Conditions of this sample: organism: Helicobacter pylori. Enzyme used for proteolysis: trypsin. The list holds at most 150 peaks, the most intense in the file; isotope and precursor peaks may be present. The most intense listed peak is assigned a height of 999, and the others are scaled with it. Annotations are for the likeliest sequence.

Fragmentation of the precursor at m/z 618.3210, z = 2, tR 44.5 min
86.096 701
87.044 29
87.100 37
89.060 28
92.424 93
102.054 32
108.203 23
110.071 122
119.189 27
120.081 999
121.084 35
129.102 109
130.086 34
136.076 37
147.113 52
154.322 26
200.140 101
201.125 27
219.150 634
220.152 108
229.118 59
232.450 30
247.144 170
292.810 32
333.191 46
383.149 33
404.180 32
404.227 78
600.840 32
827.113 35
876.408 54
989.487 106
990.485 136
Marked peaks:
imm L/I: 86.096
imm L/I isotope: 87.100
imm E: 102.054
imm F: 120.081
imm F isotope: 121.084
y1-H2O: 129.102
y1-NH3: 130.086
y1: 147.113
int LD-CO: 201.125
a2: 219.150
a2 isotope: 220.152
int LD: 229.118
b2: 247.144
y2: 333.191
y3: 404.227
y7: 876.408
y8: 989.487
Possible sequences: {"FVLDIDEAWK": 0.98}
Calculated monoisotopic mass: 1234.6234 Da
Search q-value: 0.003
Protein: Type IV secretion system protein CagE (cagE, Q48252)
Protein positions: 825-834
Organism: Helicobacter pylori
Neutral mass: 1234.627 Da
Order not fixed by the main ion series: F1-V2, D4-E7